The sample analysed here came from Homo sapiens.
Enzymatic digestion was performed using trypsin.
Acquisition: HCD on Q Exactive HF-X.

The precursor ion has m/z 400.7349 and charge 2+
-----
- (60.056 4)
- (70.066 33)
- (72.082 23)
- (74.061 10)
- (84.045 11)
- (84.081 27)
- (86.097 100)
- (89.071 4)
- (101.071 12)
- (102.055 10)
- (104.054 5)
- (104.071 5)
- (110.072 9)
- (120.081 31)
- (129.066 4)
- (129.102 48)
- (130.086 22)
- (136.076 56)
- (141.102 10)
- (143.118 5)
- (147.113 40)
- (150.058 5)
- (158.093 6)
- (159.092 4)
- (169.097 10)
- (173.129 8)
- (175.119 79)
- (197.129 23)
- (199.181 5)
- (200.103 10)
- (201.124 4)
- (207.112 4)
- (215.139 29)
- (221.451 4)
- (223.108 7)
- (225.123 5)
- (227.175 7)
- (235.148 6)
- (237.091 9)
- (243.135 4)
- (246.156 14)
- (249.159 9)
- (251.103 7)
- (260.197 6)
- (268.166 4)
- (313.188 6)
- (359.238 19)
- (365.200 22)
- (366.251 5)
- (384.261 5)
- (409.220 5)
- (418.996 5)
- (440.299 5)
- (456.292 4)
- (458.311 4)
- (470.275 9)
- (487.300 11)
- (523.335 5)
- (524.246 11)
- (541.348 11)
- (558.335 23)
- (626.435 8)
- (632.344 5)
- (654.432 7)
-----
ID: ELAQLAR (fairly confident) or ELAQIAR (doubtful)
Elemental formula: C34H61N11O11
Theoretical neutral mass: 799.4552 Da
Error: +0.1 ppm
Share of listed intensity explained: 37%
Backbone bonds with an ion: 5 of 6
Measured neutral mass: 799.455 Da
Fragment ions under the best match:
m/z 84.045: E-H2O immonium
m/z 86.097: L/I immonium
m/z 101.071: Q immonium
m/z 102.055: a1
m/z 158.093: y1-NH3
m/z 175.119: y1
m/z 215.139: a2
m/z 225.123: b2-H2O
m/z 243.135: b2
m/z 246.156: y2
m/z 313.188: int(LAQ)
m/z 359.238: y3
m/z 470.275: y4-NH3
m/z 487.300: y4
m/z 558.335: y5